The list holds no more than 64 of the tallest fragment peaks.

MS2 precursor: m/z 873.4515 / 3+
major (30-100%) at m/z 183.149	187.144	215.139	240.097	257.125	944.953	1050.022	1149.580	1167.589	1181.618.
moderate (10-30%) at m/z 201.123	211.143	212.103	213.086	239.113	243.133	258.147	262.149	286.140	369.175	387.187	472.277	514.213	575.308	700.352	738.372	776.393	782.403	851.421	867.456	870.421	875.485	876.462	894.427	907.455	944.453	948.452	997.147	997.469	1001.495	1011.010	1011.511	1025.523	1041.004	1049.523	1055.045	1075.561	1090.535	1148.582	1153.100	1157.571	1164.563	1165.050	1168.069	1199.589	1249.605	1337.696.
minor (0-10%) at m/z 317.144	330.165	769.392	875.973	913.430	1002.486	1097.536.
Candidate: QQPDTEAVLNGKGLGTGTLYIAESR (fairly confident, 90%)
Modifications: none
Chemical formula: C112H184N32O40
Monoisotopic mass: 2617.3348 Da
Mass error: -0.8 ppm
Intensity explained: 26%
Cleavages seen: 8 of 24
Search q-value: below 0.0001
Observed mass: 2617.333 Da
Order not fixed by the main ion series: P3-D4, T5-V8, L9-K12, G13-L14, G15-L19, I21-E23, S24-R25
What each peak is: 1181.618: y23++; 1167.589: y11; 240.097: b2-NH3; 1149.580: y11-H2O; 257.125: b2; 239.113: b2-H2O; 867.456: prec-H2O+++; 1337.696: y13; 575.308: y5; 875.485: y17++; 262.149: y2; 514.213: int(PDTEA); 1075.561: y21++; 738.372: y6; 317.144: int(GTGT)

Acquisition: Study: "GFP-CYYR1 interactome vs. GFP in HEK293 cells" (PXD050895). The sample derives from Homo sapiens. Sample details: strain: HEK293; material: cell lysate; extract: GFP-Trap affinity pull-down. Enzyme used for proteolysis: trypsin. MS instrument: Q Exactive HF-X | fragmentation: HCD.